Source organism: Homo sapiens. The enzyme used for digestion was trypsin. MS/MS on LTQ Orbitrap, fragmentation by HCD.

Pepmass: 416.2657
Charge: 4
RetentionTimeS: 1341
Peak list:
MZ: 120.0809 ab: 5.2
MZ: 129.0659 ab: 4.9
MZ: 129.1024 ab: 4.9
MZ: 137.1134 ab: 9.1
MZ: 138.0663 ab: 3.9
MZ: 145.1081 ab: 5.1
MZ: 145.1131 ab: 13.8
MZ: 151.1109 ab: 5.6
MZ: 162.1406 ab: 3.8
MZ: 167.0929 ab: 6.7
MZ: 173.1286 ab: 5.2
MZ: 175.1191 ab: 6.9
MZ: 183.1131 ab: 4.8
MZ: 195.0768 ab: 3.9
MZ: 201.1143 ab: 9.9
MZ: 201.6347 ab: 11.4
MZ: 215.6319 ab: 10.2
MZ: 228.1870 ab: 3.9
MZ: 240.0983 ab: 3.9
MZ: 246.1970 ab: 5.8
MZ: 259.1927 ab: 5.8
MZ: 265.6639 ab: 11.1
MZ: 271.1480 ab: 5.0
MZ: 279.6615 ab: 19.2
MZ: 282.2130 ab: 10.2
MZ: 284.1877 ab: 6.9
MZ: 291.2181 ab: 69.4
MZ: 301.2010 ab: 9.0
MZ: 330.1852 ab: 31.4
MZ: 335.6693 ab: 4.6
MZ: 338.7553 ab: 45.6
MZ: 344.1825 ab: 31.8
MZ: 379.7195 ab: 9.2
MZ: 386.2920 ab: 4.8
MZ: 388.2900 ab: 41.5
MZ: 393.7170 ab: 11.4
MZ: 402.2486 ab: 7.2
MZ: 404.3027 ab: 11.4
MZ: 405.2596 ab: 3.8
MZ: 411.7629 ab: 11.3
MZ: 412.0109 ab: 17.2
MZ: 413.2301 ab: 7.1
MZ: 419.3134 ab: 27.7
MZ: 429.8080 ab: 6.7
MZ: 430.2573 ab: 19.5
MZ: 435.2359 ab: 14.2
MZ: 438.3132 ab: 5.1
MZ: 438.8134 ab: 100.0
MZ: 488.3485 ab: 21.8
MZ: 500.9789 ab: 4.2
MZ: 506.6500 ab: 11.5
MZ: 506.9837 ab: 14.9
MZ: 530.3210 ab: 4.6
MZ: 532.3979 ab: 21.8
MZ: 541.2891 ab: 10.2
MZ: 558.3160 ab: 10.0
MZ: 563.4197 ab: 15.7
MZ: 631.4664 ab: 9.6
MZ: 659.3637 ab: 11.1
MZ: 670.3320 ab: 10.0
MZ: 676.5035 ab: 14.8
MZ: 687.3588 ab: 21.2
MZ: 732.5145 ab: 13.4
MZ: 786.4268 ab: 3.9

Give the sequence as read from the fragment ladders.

Neutral precursor mass: 1661.034 Da, from m/z 416.2657 at charge 4+.

y series, reading in from the C-terminus, initial value water plus a proton (19.018):
y1 291.2181: +272.2003 = K(+144.10)
y2 563.4197: +272.2016 = K(+144.10)
y3 676.5035: +113.0838 = L/I
From the final y ion to the full peptide (MH+): 985.54 = residues left unassigned

From the N-terminus, the b series, with one proton (1.007) as its origin:
b2 430.2573: +429.2500 = a gap, perhaps E + R, or V + W, after taking off the terminal +144.10
b3 558.3160: +128.0587 = Q
b4 687.3588: +129.0428 = E
b5 786.4268: +99.0680 = V

The complement of y 676.5035 lies 200.12 from b 786.4268: a gap, perhaps L/I + S, or T + V

Result: (429.2500 Da)QEV(200.12 Da)LK[+144.1021]K[+144.1021], incomplete where a mass is shown. Read L as L or I.

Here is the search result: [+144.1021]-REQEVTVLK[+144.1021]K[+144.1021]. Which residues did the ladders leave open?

429.2500 = [+144.1021]-RE (calculated 429.246)
200.12 = TV (calculated 200.116)
Total: 1661.020 Da calculated, 1661.034 Da from the precursor.

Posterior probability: 0.90
Explained peaks:
151.1109 → b1^2
215.6319 → b2^2
259.1927 → y4^3
271.1480 → b3-NH3^2
279.6615 → b3^2
282.2130 → y2^2
291.2181 → y1
335.6693 → b4-NH3^2
338.7553 → y3^2
344.1825 → b4^2
386.2920 → internal LK[+144.1021]
388.2900 → y4^2
393.7170 → b5^2
411.7629 → p-H2O^4
412.0109 → p-NH3^4
413.2301 → b2-NH3
429.8080 → y5-H2O^2
430.2573 → b2
435.2359 → b6-H2O^2
438.8134 → y5^2
488.3485 → y6^2
530.3210 → a3
541.2891 → b3-NH3
558.3160 → b3
563.4197 → y2
659.3637 → a4
670.3320 → b4-NH3
676.5035 → y3
687.3588 → b4
786.4268 → b5